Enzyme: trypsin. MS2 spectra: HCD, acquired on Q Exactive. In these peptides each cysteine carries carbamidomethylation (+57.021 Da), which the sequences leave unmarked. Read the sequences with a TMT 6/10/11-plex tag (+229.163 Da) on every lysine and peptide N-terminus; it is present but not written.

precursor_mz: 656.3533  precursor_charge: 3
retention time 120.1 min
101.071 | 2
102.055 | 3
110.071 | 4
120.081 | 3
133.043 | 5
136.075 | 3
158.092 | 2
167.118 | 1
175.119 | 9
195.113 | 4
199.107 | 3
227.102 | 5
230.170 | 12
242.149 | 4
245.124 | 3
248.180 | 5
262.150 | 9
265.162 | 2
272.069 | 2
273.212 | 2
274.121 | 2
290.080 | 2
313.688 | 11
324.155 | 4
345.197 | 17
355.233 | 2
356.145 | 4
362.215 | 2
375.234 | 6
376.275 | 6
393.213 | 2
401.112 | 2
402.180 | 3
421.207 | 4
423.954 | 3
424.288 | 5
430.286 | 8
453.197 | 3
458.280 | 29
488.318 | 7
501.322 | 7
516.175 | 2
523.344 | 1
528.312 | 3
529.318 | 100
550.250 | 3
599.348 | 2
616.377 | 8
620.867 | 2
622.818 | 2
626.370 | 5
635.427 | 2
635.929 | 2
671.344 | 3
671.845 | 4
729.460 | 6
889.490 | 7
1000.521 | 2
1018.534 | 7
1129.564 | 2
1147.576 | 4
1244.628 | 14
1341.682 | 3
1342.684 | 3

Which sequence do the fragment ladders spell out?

Neutral mass 1966.038 Da (precursor m/z 656.3533, 3+).

y ladder, read from the C-terminal end, beginning with water plus a proton (19.018):
y1 175.119: +156.101 = R
y2 262.150: +87.031 = S
y3 375.234: +113.084 = L/I
y4 488.318: +113.084 = L/I
y5 616.377: +128.059 = Q
y6 729.460: +113.083 = L/I
y7 889.490: +160.030 = C(+57.02)
y8 1018.534: +129.044 = E
y9 1147.576: +129.042 = E
y10 1244.628: +97.052 = P
y11 1341.682: +97.054 = P
Intact peptide (MH+) less the final y ion: 625.36 = a gap, left open

The b series goes from the N-terminus, and its starting value is a proton (1.007):
b1 345.197: +344.190 = D with the terminal +229.16
b2 458.280: +113.083 = L/I
b3 529.318: +71.038 = A
b4 626.370: +97.052 = P

Matched to DLAPPPEECLQLISR, 1966.040 Da calc. Caveat: nothing in these steps tells L from I.

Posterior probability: 0.99
Ions assigned: imm Q = 101.071, imm E = 102.055, imm C(cam) = 133.043, y1-NH3 = 158.092, int. PP-CO = 167.118, y1 = 175.119, int. PP = 195.113, int. PE-CO = 199.107, int. PE = 227.102, intact tag = 230.170, int. LQ = 242.149, y2-NH3 = 245.124, y2 = 262.150, int. EC-H2O = 272.069, int. CL = 274.121, int. EC = 290.080, int. PPE = 324.155, b1 = 345.197, int. LQL = 355.233, int. PEE = 356.145, y3 = 375.234, int. CLQ = 402.180, int. PPPE = 421.207, a2 = 430.286, int. PPEE = 453.197, b2 = 458.280, y4 = 488.318, a3 = 501.322, int. PEEC = 516.175, b3 = 529.318, int. PPPEE = 550.250, y5-NH3 = 599.348, y5 = 616.377, y10^2 = 622.818, b4 = 626.370, y11^2 = 671.344, y11^2 iso1 = 671.845, y6 = 729.460, y7 = 889.490, y8-H2O = 1000.521, y8 = 1018.534, y9-H2O = 1129.564, y9 = 1147.576, y10 = 1244.628, y11 = 1341.682, y11 iso1 = 1342.684